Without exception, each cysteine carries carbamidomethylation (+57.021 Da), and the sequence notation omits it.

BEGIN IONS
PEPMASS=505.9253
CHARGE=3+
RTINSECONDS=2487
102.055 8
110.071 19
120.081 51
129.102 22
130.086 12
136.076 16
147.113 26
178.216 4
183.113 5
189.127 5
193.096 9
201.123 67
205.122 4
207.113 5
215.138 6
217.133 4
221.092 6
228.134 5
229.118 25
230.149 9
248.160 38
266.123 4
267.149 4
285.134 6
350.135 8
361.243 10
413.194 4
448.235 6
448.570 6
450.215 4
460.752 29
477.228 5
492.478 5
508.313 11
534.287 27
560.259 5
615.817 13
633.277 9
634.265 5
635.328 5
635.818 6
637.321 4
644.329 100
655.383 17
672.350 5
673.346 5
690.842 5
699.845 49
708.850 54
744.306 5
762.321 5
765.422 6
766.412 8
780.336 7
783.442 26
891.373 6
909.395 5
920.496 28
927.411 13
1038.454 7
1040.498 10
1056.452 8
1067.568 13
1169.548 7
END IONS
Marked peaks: imm. E 102.06, imm. H 110.07, imm. F 120.08, y1-H2O 129.10, y1-NH3 130.09, imm. Y 136.08, y1 147.11, internal-GY-CO 193.10, a2 201.12, internal-LT 215.14, internal-GY 221.09, b2 229.12, y2-H2O 230.15, y2 248.16, internal-HQ 266.12, internal-FH 285.13, internal-EGY 350.14, y3 361.24, internal-FHQ 413.19, y7^2+ 460.75, y4 508.31, y8^2+ 534.29, internal-FHQF 560.26, y9^2+ 615.82, y10-H2O^2+ 635.33, y10-NH3^2+ 635.82, y10^2+ 644.33, y5 655.38, y11-H2O^2+ 699.85, y11^2+ 708.85, y6-H2O 765.42, y6-NH3 766.41, y6 783.44, y7 920.50, y8 1067.57
Rank 1: VEGYFHQFFLTK
Posterior probability: 99%
Runners-up: none
Calculated monoisotopic mass: 1514.7558 Da | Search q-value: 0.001 | Observed mass: 1514.754 Da | Peptide ends: one end was not made by the enzyme | Order taken from the database: none

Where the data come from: The sample: run type: standard; material: synthetic tryptic peptide pool. Mass spectrometer: Orbitrap Fusion ETD. Fragmentation method: HCD. Source: synthetic peptides.